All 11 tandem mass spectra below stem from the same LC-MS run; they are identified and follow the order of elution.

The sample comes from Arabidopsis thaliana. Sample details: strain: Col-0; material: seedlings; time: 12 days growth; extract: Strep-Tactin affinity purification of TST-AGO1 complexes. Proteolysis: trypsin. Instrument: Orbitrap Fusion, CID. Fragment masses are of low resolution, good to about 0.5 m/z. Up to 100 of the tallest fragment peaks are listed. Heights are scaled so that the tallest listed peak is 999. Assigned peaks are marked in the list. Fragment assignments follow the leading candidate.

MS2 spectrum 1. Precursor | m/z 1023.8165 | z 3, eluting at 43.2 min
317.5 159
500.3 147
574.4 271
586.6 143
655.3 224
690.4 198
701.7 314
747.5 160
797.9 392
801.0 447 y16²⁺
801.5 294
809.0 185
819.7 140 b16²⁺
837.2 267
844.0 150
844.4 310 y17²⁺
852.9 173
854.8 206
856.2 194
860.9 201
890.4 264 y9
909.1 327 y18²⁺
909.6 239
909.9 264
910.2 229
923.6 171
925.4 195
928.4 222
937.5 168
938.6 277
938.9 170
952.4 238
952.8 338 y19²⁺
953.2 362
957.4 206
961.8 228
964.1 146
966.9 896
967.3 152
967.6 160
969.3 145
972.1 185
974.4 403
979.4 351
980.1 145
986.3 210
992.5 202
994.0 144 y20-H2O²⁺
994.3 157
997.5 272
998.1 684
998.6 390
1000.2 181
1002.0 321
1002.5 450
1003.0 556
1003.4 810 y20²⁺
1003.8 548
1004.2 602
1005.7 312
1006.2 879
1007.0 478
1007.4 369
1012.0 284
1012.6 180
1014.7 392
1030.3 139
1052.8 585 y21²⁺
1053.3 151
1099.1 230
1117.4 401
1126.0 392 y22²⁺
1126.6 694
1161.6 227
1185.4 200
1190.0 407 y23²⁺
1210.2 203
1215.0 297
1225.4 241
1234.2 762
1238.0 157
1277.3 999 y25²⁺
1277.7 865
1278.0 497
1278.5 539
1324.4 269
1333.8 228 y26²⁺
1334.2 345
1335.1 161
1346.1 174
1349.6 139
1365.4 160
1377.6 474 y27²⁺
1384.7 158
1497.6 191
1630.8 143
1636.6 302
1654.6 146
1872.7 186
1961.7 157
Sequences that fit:
#1 SDNSLSSQFVTSESPANTAQQDSGKEAVGK - 90%
Monoisotopic mass: 3068.4170 Da; Precursor mass error: +3.5 ppm; Bonds covered: 13 of 29; Precursor neutral mass: 3068.428 Da

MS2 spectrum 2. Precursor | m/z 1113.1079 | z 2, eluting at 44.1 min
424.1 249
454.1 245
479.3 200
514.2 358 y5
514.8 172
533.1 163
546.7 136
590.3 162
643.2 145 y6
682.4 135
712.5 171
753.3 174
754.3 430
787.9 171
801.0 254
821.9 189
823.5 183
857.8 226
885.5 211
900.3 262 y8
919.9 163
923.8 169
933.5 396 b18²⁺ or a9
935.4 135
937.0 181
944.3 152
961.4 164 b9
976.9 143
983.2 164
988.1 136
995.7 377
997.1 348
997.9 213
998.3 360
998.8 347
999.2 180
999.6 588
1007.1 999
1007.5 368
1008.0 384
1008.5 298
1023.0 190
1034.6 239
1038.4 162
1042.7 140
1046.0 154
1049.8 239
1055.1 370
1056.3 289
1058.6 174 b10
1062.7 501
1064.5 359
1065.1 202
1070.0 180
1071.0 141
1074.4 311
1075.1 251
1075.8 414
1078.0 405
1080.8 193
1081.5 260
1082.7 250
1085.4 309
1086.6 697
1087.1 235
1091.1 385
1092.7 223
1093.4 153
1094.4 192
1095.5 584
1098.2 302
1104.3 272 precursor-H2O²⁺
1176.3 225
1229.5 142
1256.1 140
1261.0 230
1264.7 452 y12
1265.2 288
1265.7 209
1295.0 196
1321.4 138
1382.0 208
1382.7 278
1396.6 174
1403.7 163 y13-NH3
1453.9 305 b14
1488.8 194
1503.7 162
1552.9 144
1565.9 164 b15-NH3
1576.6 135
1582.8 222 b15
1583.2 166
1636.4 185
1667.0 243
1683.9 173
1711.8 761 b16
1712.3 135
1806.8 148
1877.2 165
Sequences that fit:
#1 SGLGYTIIRPGPLKEEPGGQR - 90%
Monoisotopic mass: 2224.1964 Da; Precursor mass error: +2.2 ppm; Bonds covered: 6 of 20; Precursor neutral mass: 2224.201 Da

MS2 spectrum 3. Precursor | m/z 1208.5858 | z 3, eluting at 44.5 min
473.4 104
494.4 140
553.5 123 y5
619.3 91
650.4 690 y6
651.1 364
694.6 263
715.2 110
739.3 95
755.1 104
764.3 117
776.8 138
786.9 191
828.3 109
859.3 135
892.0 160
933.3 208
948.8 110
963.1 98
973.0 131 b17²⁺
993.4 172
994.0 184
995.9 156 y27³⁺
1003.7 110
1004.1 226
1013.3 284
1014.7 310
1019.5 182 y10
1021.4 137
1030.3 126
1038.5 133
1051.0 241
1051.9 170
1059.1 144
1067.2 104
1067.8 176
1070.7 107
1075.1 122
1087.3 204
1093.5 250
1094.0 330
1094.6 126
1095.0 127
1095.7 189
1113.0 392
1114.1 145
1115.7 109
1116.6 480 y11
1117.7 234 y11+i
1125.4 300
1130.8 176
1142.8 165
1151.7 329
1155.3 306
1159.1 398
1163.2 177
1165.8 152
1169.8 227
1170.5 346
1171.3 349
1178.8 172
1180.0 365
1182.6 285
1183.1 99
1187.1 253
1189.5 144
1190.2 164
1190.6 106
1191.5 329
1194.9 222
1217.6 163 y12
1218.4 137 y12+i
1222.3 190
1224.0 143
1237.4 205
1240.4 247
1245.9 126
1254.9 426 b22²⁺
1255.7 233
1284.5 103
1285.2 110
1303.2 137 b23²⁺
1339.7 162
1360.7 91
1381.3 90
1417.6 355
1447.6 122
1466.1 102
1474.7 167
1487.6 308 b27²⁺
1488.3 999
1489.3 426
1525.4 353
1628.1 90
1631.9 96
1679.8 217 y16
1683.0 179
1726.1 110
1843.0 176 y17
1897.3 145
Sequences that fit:
#1 RGPQTVHDASNQSFQQYGNQYTPAGQLPPPPSR - 90%
Monoisotopic mass: 3622.7302 Da; Precursor mass error: +1.5 ppm; Bonds covered: 8 of 32; Precursor neutral mass: 3622.736 Da

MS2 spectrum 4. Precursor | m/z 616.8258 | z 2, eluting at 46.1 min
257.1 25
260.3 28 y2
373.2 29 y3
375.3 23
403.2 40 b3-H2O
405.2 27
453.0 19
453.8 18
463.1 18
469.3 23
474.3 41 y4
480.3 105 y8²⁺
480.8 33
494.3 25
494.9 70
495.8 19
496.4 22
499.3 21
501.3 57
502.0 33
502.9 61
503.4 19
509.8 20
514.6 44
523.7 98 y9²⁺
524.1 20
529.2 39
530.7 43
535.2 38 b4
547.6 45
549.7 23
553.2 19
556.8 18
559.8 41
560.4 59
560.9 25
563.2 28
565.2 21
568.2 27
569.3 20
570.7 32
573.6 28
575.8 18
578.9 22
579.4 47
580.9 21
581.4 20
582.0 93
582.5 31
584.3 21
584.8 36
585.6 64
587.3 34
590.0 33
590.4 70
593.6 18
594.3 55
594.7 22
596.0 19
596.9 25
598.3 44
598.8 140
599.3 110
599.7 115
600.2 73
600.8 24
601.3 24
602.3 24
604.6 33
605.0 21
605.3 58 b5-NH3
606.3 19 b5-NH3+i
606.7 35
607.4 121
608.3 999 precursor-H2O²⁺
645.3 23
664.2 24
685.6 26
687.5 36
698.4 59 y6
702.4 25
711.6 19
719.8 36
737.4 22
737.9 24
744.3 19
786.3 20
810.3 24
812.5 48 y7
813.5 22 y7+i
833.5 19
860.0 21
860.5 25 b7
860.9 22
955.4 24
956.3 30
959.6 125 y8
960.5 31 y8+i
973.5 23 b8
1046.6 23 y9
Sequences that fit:
#1 WSFNSHTILK - 99%
Monoisotopic mass: 1231.6350 Da; Precursor mass error: +1.7 ppm; Bonds covered: 7 of 9; Precursor neutral mass: 1231.637 Da

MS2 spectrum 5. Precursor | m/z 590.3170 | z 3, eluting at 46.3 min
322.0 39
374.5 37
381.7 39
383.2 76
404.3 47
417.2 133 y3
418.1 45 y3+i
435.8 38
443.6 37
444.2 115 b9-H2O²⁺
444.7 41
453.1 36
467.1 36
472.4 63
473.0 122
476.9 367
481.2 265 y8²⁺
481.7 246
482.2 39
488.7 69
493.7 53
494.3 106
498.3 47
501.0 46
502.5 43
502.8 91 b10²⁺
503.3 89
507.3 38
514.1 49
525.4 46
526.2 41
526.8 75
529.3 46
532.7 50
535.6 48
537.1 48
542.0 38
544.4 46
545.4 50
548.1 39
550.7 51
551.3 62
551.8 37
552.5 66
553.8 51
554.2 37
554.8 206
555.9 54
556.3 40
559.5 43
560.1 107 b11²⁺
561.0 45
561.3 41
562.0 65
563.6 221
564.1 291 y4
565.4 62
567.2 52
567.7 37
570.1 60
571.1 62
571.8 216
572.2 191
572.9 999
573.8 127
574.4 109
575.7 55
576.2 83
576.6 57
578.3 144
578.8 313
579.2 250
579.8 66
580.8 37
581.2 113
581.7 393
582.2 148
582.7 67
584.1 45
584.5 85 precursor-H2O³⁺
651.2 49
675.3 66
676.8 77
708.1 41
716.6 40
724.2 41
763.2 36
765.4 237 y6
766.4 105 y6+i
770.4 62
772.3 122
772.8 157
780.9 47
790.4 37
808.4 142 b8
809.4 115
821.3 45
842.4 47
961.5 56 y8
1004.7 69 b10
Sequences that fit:
#1 VIHNSIGSPVNSFIER - 99%
Monoisotopic mass: 1767.9268 Da; Precursor mass error: +1.3 ppm; Bonds covered: 5 of 15; Precursor neutral mass: 1767.929 Da

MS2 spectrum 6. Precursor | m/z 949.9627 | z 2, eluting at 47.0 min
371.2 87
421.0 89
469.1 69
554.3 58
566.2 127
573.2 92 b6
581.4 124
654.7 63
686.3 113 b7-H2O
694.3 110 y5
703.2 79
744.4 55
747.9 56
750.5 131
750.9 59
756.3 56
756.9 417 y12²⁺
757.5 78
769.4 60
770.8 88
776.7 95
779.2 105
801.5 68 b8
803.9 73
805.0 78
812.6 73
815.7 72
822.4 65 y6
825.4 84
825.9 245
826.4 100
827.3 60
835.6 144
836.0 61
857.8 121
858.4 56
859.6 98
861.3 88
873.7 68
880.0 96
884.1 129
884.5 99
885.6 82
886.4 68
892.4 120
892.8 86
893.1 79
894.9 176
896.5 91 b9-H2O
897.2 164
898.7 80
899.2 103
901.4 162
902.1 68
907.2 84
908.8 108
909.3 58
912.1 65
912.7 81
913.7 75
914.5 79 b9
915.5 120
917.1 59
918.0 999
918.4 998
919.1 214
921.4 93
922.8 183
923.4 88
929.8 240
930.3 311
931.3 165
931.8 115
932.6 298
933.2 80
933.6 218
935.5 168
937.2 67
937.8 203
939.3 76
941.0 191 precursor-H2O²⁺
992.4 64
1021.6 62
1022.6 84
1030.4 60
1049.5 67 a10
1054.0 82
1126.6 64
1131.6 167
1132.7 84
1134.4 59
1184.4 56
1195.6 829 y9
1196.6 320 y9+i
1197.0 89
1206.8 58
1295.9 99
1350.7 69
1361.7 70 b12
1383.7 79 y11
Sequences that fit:
#1 AISDEGMPIYQRPFM(+15.99)K - 90%
Monoisotopic mass: 1897.9066 Da; Precursor mass error: +2.2 ppm; Bonds covered: 9 of 15; Precursor neutral mass: 1897.911 Da

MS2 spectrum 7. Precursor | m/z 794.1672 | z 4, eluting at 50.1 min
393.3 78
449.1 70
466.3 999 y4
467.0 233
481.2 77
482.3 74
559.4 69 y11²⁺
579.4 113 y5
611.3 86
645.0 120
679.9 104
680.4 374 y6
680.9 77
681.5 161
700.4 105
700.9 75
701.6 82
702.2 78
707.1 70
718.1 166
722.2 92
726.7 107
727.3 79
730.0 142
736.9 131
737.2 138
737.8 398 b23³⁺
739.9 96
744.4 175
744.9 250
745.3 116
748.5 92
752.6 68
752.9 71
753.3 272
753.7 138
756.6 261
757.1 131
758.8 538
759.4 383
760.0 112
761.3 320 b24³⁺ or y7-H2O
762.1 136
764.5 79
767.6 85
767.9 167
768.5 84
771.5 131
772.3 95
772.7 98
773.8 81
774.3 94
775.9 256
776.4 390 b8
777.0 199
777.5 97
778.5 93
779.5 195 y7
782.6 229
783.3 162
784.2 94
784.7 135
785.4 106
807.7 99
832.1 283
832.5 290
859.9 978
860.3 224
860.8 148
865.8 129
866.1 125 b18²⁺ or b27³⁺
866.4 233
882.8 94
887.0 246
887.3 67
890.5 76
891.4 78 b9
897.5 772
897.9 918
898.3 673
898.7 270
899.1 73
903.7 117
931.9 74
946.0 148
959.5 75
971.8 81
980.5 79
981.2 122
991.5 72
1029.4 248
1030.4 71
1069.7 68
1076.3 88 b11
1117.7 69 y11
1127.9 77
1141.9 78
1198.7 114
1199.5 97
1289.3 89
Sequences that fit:
#1 AGSSTEQDDKGKGSPVEGVVQPGALVTLPPPR - 90%
Monoisotopic mass: 3172.6364 Da; Precursor mass error: +1.0 ppm; Bonds covered: 9 of 31; Precursor neutral mass: 3172.640 Da

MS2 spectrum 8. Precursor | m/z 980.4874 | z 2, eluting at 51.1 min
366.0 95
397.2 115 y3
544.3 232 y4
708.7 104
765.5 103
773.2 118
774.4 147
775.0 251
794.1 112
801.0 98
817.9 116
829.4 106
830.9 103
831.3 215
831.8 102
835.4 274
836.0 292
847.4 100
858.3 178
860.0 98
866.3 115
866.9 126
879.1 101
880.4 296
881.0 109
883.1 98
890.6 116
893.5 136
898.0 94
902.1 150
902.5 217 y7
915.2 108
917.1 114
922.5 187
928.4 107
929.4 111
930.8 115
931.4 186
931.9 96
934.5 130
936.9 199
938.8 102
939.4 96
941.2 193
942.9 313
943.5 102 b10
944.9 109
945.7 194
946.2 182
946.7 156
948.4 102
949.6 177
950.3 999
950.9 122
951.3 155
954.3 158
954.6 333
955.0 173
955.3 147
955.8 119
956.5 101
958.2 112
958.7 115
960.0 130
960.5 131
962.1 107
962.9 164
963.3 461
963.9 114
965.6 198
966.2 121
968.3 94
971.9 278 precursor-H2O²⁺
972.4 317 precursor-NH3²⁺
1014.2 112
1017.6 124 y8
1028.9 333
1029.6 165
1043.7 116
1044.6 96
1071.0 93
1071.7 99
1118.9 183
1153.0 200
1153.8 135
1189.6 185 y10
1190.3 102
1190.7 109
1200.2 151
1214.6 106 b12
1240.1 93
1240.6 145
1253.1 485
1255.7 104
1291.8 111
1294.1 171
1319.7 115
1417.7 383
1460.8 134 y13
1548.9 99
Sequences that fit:
#1 VTVISGLTGDDRSDFSYK - 90%
Monoisotopic mass: 1958.9585 Da; Precursor mass error: +0.9 ppm; Bonds covered: 7 of 17; Precursor neutral mass: 1958.960 Da

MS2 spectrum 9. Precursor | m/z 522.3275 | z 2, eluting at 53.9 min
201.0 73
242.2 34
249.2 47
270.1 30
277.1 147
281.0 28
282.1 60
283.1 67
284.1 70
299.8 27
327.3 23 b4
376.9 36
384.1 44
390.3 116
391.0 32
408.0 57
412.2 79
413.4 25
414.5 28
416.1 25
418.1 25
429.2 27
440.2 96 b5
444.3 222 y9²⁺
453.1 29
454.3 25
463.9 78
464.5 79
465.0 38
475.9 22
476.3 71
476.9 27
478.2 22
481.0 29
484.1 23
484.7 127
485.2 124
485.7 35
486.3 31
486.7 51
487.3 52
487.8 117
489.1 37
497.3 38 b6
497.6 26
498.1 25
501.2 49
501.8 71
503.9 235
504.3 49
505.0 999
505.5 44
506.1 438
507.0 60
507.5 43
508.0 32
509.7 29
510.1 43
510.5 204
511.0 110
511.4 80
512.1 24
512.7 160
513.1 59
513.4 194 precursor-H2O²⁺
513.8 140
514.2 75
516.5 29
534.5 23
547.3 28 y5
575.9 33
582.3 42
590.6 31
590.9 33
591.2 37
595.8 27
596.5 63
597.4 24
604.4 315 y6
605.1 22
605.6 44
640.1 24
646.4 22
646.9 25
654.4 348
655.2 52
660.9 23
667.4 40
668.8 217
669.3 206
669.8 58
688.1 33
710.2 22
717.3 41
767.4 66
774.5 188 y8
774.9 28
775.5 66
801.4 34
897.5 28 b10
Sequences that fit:
#1 VGIGIGSSLLK - 90%
Monoisotopic mass: 1042.6386 Da; Precursor mass error: +1.7 ppm; Bonds covered: 6 of 10; Precursor neutral mass: 1042.640 Da

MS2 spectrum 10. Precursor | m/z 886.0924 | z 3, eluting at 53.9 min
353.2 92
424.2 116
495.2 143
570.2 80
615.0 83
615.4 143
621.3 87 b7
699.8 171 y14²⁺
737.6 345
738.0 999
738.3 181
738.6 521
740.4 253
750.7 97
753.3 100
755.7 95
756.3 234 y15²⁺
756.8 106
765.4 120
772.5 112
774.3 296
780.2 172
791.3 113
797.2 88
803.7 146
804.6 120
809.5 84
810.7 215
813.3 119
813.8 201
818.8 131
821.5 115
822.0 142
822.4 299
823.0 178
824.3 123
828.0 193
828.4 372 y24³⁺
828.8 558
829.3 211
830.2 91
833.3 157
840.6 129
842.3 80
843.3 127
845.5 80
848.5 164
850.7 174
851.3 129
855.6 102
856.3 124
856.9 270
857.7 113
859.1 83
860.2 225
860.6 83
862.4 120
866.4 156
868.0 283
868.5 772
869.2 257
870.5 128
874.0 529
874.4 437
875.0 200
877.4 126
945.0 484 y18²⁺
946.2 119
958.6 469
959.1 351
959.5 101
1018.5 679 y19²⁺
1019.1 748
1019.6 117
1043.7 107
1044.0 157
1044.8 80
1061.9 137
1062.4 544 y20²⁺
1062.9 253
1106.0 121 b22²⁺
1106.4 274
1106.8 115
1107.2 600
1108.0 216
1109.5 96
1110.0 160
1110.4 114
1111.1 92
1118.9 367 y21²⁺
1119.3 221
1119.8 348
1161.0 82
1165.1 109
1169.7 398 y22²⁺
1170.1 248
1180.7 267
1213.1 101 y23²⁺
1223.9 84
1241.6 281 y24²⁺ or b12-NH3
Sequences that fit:
#1 SSGSTNSFDFDLGLGSSQGRPLNGQK - 90%
Monoisotopic mass: 2655.2525 Da; Precursor mass error: +1.1 ppm; Bonds covered: 10 of 25; Precursor neutral mass: 2655.255 Da

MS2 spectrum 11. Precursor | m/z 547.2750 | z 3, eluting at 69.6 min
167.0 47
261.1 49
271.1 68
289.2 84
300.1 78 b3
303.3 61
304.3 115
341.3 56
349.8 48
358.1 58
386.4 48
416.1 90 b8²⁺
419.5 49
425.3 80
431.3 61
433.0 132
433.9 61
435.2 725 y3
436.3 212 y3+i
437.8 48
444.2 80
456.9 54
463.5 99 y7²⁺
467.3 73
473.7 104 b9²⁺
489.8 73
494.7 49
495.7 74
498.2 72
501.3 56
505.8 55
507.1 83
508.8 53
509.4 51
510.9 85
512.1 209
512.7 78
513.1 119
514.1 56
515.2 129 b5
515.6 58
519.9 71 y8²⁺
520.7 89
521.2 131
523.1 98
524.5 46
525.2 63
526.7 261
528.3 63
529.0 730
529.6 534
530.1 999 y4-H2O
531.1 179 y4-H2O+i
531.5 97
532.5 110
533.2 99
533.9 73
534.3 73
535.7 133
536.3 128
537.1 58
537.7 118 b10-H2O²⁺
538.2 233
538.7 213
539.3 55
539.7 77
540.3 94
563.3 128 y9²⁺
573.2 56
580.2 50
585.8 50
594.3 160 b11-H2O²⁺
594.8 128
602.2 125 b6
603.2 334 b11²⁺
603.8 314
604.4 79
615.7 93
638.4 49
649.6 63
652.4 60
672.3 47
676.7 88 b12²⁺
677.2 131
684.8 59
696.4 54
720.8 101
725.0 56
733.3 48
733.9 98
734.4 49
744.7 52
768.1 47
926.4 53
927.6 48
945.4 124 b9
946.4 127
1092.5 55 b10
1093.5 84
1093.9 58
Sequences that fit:
#1 NGQSQSLDDFLFLR - 90%
Monoisotopic mass: 1638.8002 Da; Precursor mass error: +1.8 ppm; Bonds covered: 9 of 13; Precursor neutral mass: 1638.803 Da